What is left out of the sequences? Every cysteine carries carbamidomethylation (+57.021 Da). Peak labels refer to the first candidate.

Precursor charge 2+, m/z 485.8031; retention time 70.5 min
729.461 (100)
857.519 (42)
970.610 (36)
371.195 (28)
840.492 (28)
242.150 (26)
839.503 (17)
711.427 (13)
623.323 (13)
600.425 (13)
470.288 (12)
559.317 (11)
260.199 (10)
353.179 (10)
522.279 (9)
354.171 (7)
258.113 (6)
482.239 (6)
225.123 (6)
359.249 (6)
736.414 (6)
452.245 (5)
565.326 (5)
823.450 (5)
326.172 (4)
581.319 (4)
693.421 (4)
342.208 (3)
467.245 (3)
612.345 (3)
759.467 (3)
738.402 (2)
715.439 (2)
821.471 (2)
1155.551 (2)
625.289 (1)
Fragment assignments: {"260.20": "y2", "600.43": "y5", "729.46": "y6", "857.52": "y7", "242.15": "b2", "371.20": "b3", "612.35": "b5", "839.50": "y7-H2O", "840.49": "y7-NH3", "225.12": "b2-NH3", "353.18": "b3-H2O", "354.17": "b3-NH3", "467.25": "b4-NH3", "258.11": "int. QE"}
Suggested sequence: IQEIQVLK - fairly high, 95%
Mods: none
Precursor error: +5.9 ppm
Intensity explained: 66%
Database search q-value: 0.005
Precursor neutral mass: 969.592 Da
Order taken from the database: I4-Q5, L7-K8

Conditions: This sample is of Xenopus laevis origin. Recorded for this sample: material: chromatin immunoprecipitate from sperm nuclei replicated in egg extract; extract: formaldehyde cross-linked chromatin immunoprecipitation, in-gel tryptic digest. Protein digestion was performed with trypsin. The instrument was TripleTOF 4600.